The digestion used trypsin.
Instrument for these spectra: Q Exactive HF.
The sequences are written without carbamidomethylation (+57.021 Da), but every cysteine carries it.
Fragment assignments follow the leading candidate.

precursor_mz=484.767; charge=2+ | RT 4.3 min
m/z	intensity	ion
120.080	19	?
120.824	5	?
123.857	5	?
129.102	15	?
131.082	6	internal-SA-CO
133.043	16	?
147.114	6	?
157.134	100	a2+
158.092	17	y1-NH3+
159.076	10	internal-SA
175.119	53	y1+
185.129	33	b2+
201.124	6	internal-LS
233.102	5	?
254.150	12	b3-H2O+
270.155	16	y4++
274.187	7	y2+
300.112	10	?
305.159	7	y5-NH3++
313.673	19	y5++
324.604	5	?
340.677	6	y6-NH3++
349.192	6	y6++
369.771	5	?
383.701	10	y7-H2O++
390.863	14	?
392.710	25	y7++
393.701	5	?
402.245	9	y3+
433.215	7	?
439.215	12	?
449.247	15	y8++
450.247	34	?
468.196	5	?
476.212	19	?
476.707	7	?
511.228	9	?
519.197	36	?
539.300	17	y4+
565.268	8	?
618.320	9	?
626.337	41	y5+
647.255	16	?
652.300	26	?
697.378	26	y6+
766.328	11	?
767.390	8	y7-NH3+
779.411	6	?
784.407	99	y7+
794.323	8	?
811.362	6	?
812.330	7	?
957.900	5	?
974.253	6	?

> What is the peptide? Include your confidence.
#1 ALSASHQVR | 0.99

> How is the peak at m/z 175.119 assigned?
The ion y1+ accounts for m/z 175.119: the last residue (R), charge 1+.